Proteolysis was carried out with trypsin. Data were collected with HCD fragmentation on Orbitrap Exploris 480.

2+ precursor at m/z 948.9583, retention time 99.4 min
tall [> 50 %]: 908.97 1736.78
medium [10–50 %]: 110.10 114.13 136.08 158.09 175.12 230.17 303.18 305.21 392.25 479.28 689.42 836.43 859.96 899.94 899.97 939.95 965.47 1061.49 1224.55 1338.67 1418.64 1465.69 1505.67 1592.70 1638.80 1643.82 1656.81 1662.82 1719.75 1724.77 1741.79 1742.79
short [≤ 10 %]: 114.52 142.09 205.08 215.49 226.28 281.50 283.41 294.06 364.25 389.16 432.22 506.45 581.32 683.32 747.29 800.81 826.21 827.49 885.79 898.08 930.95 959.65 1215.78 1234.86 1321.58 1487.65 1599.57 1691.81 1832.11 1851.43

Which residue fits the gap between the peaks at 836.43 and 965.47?
Measured gap 129.04 versus residue mass 129.04: a match to glutamate (E).

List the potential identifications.
  [TMTpro]-SSPLY[Phospho]EYIQEQR (prob. 0.99)

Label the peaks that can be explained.
175.12: y1
303.18: y2
432.22: y3
836.43: y6
965.47: y7
1321.58: y9
1418.64: y10
1505.67: y11
392.25: b1
479.28: b2
689.42: b4
1061.49: b6
1224.55: b7
1465.69: b9
158.09: y1-NH3
1487.65: y11-H2O
364.25: a1
899.97: prec-H3PO4 2+
939.95: prec-H2O 2+
136.08: imm(Y)
305.21: cleaved tag

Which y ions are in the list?
y1, y2, y3, y6, y7, y9, y10 and y11.